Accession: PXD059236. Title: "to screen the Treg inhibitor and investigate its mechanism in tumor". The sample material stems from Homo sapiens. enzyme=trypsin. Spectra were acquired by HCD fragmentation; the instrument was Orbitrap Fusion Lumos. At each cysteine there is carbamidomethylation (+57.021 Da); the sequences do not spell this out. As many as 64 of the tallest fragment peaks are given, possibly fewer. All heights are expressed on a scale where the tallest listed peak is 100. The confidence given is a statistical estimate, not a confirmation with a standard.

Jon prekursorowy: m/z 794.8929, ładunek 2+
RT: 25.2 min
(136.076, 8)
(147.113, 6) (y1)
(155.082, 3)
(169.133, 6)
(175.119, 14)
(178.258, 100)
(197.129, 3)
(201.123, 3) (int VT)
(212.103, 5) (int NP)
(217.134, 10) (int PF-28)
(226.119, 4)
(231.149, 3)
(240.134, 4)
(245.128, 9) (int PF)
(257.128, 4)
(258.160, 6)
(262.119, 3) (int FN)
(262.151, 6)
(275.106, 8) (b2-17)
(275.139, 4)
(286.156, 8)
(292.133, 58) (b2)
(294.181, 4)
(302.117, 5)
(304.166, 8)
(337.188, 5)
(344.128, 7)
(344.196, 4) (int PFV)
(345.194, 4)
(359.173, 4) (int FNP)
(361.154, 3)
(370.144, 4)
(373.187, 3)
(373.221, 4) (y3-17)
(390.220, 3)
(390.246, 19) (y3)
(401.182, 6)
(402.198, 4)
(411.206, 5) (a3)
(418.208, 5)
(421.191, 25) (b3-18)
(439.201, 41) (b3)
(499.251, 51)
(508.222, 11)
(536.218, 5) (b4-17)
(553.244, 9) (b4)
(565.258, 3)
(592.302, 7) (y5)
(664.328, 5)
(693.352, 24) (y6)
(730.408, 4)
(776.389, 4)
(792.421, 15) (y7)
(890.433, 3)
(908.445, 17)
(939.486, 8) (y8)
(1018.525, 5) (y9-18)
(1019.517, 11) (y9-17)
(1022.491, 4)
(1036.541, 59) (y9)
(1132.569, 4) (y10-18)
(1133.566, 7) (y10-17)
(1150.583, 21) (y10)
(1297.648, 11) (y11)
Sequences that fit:
1) M(diox)KFNPFVTSDRSK [fairly confident, 90%]
Modified residues: dioxidation on M1
Elemental formula: C69H109N19O22S
Error: -0.2 ppm
Matched intensity: 54%
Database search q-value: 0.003
Order not shown by the fragments: M1-K2, S9-D10, R11-S12